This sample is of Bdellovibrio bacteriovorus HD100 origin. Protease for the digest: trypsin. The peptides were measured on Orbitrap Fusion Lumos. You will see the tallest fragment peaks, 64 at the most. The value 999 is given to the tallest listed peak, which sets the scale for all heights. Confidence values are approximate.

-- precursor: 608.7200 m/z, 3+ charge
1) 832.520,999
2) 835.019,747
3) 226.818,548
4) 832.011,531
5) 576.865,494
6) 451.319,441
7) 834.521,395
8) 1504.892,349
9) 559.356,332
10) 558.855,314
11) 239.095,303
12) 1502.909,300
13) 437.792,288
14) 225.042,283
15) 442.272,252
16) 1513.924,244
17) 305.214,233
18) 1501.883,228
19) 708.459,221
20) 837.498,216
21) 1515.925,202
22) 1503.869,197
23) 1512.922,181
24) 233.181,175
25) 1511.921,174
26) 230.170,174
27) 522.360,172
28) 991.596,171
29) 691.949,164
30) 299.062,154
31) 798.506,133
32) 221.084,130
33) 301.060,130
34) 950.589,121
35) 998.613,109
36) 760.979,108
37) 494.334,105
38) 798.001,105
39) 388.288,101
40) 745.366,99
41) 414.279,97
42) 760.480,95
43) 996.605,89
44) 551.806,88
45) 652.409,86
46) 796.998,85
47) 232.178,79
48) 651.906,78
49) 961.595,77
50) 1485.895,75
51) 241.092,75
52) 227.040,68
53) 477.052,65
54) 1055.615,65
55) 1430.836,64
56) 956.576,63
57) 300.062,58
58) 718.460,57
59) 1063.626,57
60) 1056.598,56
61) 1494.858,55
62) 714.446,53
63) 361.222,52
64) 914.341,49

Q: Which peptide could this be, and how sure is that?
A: [TMTpro]-HK[TMTpro]IEVSAK[TMTpro], 0.99

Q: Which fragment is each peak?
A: y1 = 451.319, y2 = 522.360, y4 = 708.459, y5 = 837.498, y6 = 950.589, y7²⁺ = 691.949, b1 = 442.272, b2²⁺ = 437.792, b3²⁺ = 494.334, b4²⁺ = 558.855, b6²⁺ = 651.906, a1 = 414.279, intact tag = 305.214, b4²⁺+i = 559.356, b6²⁺+i = 652.409

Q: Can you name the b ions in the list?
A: b1, b2, b3, b4 and b6.

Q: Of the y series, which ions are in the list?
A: y1, y2, y4, y5, y6 and y7.